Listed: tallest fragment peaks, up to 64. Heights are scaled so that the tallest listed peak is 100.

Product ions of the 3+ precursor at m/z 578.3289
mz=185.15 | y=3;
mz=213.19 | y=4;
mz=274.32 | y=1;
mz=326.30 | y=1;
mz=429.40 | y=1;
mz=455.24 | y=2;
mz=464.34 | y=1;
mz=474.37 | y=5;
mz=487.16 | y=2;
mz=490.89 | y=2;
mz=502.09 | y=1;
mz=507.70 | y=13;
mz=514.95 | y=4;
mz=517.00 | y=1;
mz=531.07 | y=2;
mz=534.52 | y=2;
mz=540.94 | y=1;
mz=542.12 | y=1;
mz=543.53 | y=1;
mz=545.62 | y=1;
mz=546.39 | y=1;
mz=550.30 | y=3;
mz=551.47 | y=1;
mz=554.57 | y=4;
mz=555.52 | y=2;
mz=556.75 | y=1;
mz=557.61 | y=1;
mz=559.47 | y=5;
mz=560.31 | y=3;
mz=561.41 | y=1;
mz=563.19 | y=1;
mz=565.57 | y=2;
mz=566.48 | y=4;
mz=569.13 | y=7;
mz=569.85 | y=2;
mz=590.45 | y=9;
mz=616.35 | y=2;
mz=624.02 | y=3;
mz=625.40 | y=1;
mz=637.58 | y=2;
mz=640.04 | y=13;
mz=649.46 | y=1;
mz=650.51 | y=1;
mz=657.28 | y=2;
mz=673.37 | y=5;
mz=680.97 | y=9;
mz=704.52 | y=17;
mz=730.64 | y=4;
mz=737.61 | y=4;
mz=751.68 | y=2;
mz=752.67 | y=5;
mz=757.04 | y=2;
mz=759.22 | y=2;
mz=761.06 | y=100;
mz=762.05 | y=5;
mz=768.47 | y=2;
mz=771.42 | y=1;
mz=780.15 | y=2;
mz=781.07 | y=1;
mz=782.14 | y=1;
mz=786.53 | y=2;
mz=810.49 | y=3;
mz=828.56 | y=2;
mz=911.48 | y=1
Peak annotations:
mz,ion
616.35,y5
673.37,y6 +G
490.89,y8^2 +H(cam)L
590.45,y10^2 +AQ
640.04,y11^2 +V
704.52,y12^2 +E
761.06,y13^2 +L
507.70,y13^3
810.49,y14^2 +V
213.19,b2 +LV
554.57,b5 +LEV
474.37,b8^2 +AQH(cam)
559.47,b10^2 +LG
624.02,b11^2 +E
680.97,b12^2 +N
730.64,b13^2 +V
780.15,b14^2 +V
768.47,y7-H2O
185.15,a2
555.52,b5+i
Top hit: LVLEVAQH(cam)LGENVVR
Posterior probability: 90%
Modified residues: carbamidomethylation on H8; Error: +1.0 ppm; Intensity explained: 71%; Bonds covered: 13 of 14; Neutral mass: 1731.965 Da

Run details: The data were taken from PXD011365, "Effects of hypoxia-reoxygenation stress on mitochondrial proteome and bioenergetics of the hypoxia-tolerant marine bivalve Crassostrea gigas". Sample from Magallana gigas. The sample: material: gill mitochondria; extract: phosphoprotein-enriched mitochondrial proteins. Peptides were produced with trypsin as the protease. Precursor fragmentation: CID. MS2 resolution: low (0.5 m/z tolerance).